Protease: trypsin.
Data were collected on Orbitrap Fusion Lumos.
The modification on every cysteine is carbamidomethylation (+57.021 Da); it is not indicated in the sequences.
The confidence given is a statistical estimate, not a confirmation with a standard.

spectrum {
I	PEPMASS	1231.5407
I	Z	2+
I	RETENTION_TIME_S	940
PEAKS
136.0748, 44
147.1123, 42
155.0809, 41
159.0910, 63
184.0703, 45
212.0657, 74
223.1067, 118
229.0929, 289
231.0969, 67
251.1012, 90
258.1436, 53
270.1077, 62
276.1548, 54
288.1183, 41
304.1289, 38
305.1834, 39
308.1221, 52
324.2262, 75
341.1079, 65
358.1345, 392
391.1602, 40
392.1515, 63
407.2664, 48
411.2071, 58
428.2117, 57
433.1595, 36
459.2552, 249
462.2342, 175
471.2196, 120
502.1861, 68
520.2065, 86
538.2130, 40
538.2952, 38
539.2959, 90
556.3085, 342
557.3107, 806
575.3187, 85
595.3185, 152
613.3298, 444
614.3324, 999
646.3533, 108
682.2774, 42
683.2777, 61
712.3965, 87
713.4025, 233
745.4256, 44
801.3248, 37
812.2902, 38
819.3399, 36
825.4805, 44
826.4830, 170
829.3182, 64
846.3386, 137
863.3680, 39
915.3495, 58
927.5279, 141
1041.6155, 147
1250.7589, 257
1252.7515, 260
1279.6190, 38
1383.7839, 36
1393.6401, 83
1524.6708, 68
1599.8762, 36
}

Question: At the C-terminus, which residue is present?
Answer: Lysine, written K.

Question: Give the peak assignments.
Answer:
* 147.11 = y1
* 276.15 = y2
* 462.23 = y3
* 575.32 = y4
* 646.35 = y5
* 745.43 = y6
* 1393.64 = y12
* 1524.67 = y13
* 251.10 = b2
* 308.12 = b3
* 538.21 = b5
* 258.14 = y2-18
* 557.31 = y4-18
* 391.16 = b4-18
* 520.21 = b5-18
* 223.11 = a2
* 270.11 = GTE-18 internal
* 288.12 = GTE internal
* 136.07 = Imm-Y
* 159.09 = Imm-W

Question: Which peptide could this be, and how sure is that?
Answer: SYGTEVDWMDSTSEEVALWEK, secure

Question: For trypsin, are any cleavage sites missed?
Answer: Zero missed sites.

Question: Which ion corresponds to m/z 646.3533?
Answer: The m/z 646.3533 peak is y5, meaning the last 5 residues (ALWEK), charge 1+.